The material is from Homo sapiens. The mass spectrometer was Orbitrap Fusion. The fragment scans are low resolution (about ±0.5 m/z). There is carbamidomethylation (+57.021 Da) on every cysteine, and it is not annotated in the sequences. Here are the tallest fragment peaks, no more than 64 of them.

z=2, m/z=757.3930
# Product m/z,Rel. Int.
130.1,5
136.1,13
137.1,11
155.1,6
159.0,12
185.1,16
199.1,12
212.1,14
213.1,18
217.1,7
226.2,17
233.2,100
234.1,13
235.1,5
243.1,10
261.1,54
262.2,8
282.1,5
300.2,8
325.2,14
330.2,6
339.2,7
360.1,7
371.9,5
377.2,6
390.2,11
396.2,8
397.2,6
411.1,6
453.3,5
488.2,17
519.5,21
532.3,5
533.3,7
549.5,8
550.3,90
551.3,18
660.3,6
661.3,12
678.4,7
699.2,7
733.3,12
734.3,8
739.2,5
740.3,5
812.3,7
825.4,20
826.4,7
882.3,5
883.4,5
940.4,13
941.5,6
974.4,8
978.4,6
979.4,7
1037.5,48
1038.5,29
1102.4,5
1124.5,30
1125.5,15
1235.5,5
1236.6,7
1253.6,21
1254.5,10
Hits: {"FLESPDFQPNIAK(+8.01)": "almost certain, 99%"}
Calculated mass: 1512.7704 Da
Share of listed intensity explained: 65%
Bonds covered: 11 of 12
Precursor neutral mass: 1512.771 Da
Assigned peaks: y1 (155.1), y2 (226.2), y3 (339.2), y4 (453.3), y5 (550.3), y6 (678.4), y7 (825.4), y8 (940.4), y9 (1037.5), y9 2+ (519.5), y10 (1124.5), y11 (1253.6), b2 (261.1), b3 (390.2), y5-H2O (532.3), y5-NH3 (533.3), y6-H2O (660.3), y11-H2O (1235.5), y11-NH3 (1236.6), b2-H2O (243.1), a2 (233.2), y6-NH3 or a6 (661.3), y5 iso1 (551.3), y7 iso1 (826.4), y8 iso1 (941.5), y9 iso1 (1038.5), y10 iso1 (1125.5), y11 iso1 (1254.5)